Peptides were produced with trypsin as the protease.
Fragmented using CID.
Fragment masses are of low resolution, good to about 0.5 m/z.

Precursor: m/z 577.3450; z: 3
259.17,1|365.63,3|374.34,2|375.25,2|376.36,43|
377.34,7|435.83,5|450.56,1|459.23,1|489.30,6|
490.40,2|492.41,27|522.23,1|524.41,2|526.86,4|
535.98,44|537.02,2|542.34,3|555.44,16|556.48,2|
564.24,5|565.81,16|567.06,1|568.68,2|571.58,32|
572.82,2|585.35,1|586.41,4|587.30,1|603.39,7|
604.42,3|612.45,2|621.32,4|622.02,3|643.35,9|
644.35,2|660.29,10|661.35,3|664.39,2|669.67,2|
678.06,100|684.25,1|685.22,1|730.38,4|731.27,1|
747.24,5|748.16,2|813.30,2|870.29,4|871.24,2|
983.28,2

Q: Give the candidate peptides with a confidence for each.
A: [+229.1629]-QVQVEGLSGNIK[+229.1629]
Confidence: 0.99

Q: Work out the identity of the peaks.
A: 374.34: y(5)²⁺ | 376.36: y(1) | 377.34: y(1)+i | 435.83: b(6)²⁺ | 489.30: y(2) | 490.40: y(2)+i | 492.41: b(7)²⁺ | 526.86: b(8)-H2O²⁺ | 535.98: b(8)²⁺ | 555.44: b(9)-H2O²⁺ | 571.58: parent-H2O³⁺ | 603.39: y(3) | 604.42: y(3)+i | 621.32: b(10)²⁺ | 643.35: y(4)-NH3 | 644.35: y(4)-NH3+i | 660.29: y(4) | 661.35: y(4)+i | 678.06: b(11)²⁺ | 730.38: y(5)-NH3 | 731.27: y(5)-NH3+i | 747.24: y(5) | 748.16: y(5)+i | 870.29: b(6) | 871.24: b(6)+i

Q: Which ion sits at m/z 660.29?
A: The peak at m/z 660.29 comes from y(4), that is, the last 4 residues (GNIK), charge 1+.

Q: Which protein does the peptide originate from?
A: Glutamate receptor 2 (Gria2, P23819), residues 350 to 361.